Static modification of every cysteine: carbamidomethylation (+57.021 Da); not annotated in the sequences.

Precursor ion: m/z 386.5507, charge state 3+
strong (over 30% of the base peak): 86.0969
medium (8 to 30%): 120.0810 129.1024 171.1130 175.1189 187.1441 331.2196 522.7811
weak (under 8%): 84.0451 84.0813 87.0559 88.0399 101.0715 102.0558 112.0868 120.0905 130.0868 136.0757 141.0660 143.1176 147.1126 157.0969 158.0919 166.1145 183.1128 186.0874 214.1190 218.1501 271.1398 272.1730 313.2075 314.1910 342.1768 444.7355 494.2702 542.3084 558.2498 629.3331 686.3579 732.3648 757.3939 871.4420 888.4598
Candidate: IGVNAGSLDRR (prob. 99%)
Modifications: none
Molecular formula: C47H84N18O16
Monoisotopic mass: 1156.6313 Da
Precursor mass error: -0.9 ppm
Matched intensity: 75%
Bond coverage: 5 of 10
Neutral mass: 1156.630 Da
Stretches of unproven order: N4-D9
Fragment annotation: L/I immonium (86.0969); N immonium (87.0559); D immonium (88.0399); R-NH3 immonium (112.0868); int(GV-CO) (129.1024); a2 (143.1176); int(GV) (157.0969); y1-NH3 (158.0919); y2++ (166.1145); b2 (171.1130); y1 (175.1189); int(NA) (186.0874); int(VN) (214.1190); int(GVN) (271.1398); y2-H2O (313.2075); y2-NH3 (314.1910); y2 (331.2196); int(GVNA) (342.1768); y8++ (444.7355); y9++ (494.2702); y10++ (522.7811); y4-NH3 (542.3084); y5-NH3 (629.3331); y6-NH3 (686.3579); y7-NH3 (757.3939); y8-NH3 (871.4420); y8 (888.4598)

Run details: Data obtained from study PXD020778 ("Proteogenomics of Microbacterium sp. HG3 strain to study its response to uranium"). The sample originates from Microbacterium sp. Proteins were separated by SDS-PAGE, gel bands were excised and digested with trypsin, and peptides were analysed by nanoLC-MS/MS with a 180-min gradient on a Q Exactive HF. The sample: strain: HG3. The protein sample was treated with trypsin for digestion. What were the spectra measured on? Q Exactive HF.